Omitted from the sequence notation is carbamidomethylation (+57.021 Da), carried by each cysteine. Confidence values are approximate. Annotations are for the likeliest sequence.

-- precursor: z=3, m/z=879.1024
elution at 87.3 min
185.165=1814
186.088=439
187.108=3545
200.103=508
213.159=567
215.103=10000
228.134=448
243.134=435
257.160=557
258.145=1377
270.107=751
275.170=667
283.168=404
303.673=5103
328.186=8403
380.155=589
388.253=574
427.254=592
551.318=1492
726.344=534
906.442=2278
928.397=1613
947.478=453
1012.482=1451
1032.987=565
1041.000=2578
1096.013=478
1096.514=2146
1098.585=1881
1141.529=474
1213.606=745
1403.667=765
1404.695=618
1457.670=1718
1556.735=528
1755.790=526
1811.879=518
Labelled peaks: y(2) +QK = 275.17; y(3) +L = 388.25; y(4) +Y = 551.32; y(8) = 1098.59; y(9) +D = 1213.61; y(11) +ED = 1457.67; y(12) +V = 1556.74; y(15) +GPT = 1811.88; y(15)^2+ = 906.44; y(17)^2+ +PD = 1012.48; y(18)^2+ +G = 1041.00; b(2) +DV = 215.10; b(3) +L = 328.19; b(4) +V = 427.25; y(2)-H2O = 257.16; y(2)-NH3 = 258.15; y(19)-H2O^2+ = 1096.01; y(19)-NH3^2+ = 1096.51; a(2) = 187.11; internal-VL-CO = 185.17; internal-QG = 186.09; internal-VL = 213.16; internal-VQ = 228.13; internal-GPD = 270.11
Matches:
* DVLVQGPDGPTVEDDYRIDYLQK, near certain, 99%
Modifications: none
Formula: C116H179N29O41
Precursor mass error: +1.5 ppm
Matched intensity: 78%
Backbone bonds with an ion: 13 of 22
From protein: Beta-glucosidase (bglA, Q9KJ76)
Protein's organism: Streptococcus mutans
Residues whose order the peaks leave open: D1-V2, P7-D8, G9-T11, E13-D14, Y16-D19, Q22-K23

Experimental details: The sample was prepared from Streptococcus mutans serotype C. Recorded for this sample: material: cytoplasmic membrane; medium: Terleckyj defined medium; genotype: wild type. Cleaved with trypsin. Instrument for these spectra: Q Exactive HF.